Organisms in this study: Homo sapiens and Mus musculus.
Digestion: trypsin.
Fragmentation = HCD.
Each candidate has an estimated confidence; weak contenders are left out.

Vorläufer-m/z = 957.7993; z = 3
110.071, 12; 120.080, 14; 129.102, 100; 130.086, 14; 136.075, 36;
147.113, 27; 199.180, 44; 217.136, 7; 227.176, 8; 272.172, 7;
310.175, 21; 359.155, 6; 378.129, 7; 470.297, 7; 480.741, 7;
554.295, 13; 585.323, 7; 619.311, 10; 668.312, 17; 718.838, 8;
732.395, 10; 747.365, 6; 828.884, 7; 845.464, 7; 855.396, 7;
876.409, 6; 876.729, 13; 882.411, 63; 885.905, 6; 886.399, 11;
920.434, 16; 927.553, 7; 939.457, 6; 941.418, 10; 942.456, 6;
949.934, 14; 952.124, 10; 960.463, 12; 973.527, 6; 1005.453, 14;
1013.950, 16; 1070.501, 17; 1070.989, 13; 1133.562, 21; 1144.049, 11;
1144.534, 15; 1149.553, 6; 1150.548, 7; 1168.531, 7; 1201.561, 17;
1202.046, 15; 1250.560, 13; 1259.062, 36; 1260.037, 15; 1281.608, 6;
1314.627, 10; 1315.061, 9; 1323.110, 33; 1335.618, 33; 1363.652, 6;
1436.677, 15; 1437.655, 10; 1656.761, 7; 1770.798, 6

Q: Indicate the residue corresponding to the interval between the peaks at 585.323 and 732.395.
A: Gap: 147.072 | Match: phenylalanine (F) | Residue mass: 147.068

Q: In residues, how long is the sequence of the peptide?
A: Peptide length = 23 residues.

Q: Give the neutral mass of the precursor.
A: Neutral mass: 2870.376 Da; formula: (m/z − 1.00728) × 3.

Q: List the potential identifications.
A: LIKDDFLQQNGYTPYDRFCPFYK 99%

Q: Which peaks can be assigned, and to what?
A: 120.08 = immonium F; 129.10 = y1-H2O; 130.09 = y1-NH3; 136.08 = immonium Y; 147.11 = y1; 199.18 = a2; 227.18 = b2; 310.18 = y2; 359.16 = internal KDD; 378.13 = internal DDF; 470.30 = b4; 480.74 = y7++; 554.30 = y4; 585.32 = b5; 668.31 = y10++; 718.84 = y11++; 732.40 = b6; 828.88 = y13++; 845.46 = b7; 882.41 = y21+++; 885.91 = y14++; 886.40 = y14++ isotope; 941.42 = y15-NH3++; 949.93 = y15++; 952.12 = parent-NH3+++; 960.46 = y7; 973.53 = b8; 1005.45 = y16-NH3++; 1013.95 = y16++; 1070.50 = y17++; 1144.05 = y18++; 1150.55 = b19-H2O++; 1201.56 = y19++; 1250.56 = y20-NH3++; 1259.06 = y20++; 1281.61 = b21++; 1323.11 = y21++; 1335.62 = y10; 1436.68 = y11; 1656.76 = y13; 1770.80 = y14